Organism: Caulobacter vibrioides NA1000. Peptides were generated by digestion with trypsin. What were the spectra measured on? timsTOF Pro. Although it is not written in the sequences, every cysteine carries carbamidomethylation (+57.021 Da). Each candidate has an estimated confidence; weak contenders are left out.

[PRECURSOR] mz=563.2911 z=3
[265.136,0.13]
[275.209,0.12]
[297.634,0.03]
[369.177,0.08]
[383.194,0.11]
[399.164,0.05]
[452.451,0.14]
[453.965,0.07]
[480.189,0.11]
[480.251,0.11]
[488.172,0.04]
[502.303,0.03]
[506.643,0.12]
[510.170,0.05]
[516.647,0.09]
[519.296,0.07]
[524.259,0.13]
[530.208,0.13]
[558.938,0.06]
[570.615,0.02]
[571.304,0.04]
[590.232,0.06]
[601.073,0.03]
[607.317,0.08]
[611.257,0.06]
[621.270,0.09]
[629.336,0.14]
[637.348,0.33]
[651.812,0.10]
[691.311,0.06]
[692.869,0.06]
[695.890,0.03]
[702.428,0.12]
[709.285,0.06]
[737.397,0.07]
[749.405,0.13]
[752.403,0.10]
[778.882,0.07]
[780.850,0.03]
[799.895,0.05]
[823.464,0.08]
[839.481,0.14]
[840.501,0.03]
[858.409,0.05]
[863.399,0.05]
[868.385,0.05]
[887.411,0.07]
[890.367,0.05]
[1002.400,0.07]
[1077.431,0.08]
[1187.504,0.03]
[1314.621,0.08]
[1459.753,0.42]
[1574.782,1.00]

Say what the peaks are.
275.209 [y2] | 702.428 [y5] | 637.348 [y9++] | 1459.753 [y11] | 1574.782 [y12] | 692.869 [y10-H2O++] | 778.882 [y12-H2O++]

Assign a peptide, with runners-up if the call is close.
IDGEWFTHQWLKK, probability 99%